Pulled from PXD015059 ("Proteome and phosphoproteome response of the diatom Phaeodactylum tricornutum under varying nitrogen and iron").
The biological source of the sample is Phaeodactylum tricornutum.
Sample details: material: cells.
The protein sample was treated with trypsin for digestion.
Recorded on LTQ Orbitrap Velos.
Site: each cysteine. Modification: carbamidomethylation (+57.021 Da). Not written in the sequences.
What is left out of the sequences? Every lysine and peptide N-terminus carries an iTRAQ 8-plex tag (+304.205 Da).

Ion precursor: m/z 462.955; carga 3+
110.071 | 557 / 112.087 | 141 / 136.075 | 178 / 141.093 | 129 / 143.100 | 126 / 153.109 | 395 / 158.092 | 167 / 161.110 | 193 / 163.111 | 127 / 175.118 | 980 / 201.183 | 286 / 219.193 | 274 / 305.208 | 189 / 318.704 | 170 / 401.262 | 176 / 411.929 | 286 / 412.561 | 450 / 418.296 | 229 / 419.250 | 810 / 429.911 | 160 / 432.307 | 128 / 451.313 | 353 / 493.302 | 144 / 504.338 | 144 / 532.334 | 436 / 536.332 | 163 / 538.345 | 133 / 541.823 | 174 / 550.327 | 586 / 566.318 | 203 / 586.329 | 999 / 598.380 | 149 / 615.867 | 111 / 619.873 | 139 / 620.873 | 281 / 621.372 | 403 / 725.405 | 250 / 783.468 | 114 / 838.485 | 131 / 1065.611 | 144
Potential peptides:
1. NLLRPSNIR - high, 99%
Theoretical neutral mass: 1385.8410 Da | Bond coverage: 6 of 8 | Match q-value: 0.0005 | Protein: Mechanosensitive ion channel MscS domain-containing protein (PHATRDRAFT_44310, B7FTN4) | Location: 923-931 | Taxon: Phaeodactylum tricornutum | Observed mass: 1385.843 Da | Order not fixed by the main ion series: L3-R4, P5-S6
Ion assignments: 112.087 = imm. R-NH3, 158.092 = y1-NH3, 175.118 = y1, 305.208 = intact tag, 401.262 = b4^2, 419.250 = b1, 493.302 = b6^2, 504.338 = a2, 532.334 = b2, 541.823 = b7-NH3^2, 550.327 = b7^2, 586.329 = y5, 725.405 = y6-NH3, 838.485 = y7-NH3